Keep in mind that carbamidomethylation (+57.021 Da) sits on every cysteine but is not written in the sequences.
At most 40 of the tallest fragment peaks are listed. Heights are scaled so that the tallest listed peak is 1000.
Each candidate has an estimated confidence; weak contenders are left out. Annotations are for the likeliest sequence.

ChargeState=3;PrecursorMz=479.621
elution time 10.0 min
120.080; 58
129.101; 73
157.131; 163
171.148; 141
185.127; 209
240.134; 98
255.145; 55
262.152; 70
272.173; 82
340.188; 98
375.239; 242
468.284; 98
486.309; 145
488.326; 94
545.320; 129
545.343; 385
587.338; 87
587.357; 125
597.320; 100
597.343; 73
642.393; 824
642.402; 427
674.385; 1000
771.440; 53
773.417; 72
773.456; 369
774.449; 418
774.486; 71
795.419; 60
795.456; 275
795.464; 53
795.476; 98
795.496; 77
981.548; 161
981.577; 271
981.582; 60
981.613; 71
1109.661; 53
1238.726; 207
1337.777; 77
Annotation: 262.152 (y2), 375.239 (y3), 488.326 (y4), 545.343 (y5), 642.393 (y6), 771.440 (y7), 981.577 (y9), 1109.661 (y10), 1238.726 (y11), 1337.777 (y12), 795.464 (b7), 171.148 (a2), 340.188 (int(PLE)), 468.284 (int(EKPL))
Top hit: VVEKPLEPGIISR [confident, 99%]
Modified residues: none; Molecular formula: C65H113N17O19; Matched intensity: 37%; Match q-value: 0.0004; Precursor neutral mass: 1435.841 Da; Order not shown by the fragments: P5-L6, S12-R13

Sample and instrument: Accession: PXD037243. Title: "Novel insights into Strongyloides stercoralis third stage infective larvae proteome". Origin (species): Strongyloides stercoralis. Digestion of the proteins employed trypsin. The mass spectrometer was TripleTOF 5600.